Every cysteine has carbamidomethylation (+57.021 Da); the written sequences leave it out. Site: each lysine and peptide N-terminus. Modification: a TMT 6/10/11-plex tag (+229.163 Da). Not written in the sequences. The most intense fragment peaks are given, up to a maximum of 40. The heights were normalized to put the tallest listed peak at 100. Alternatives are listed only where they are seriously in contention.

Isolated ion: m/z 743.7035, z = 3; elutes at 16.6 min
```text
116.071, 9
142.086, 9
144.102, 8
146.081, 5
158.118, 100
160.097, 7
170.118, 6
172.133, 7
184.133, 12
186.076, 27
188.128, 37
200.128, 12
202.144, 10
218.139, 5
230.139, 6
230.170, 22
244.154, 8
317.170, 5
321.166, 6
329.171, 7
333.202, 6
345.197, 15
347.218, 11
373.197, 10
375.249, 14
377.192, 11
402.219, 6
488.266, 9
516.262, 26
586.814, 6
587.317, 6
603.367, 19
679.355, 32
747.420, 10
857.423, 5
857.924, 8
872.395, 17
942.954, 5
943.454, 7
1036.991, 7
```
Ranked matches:
1. DGNPGSDGQPGRDGSP[+15.9949]GGK (40%)
2. another sequence or form (60%)
Interpreted peaks:
- 603.367: y4
- 747.420: y6 +GS
- 586.814: y10++
- 679.355: y12++ +GQ
- 857.423: y16++
- 942.954: y18++ +GN
- 345.197: b1 +D
- 402.219: b2 +G
- 516.262: b3 +N
- 872.395: b7
- 488.266: a3
- 230.170: intact tag
- 587.317: y10++ M+1
- 857.924: y16++ M+1
- 943.454: y18++ M+1

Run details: The sample comes from Mus musculus. Protease used: trypsin. Fragment spectra were generated by HCD and measured on Q Exactive.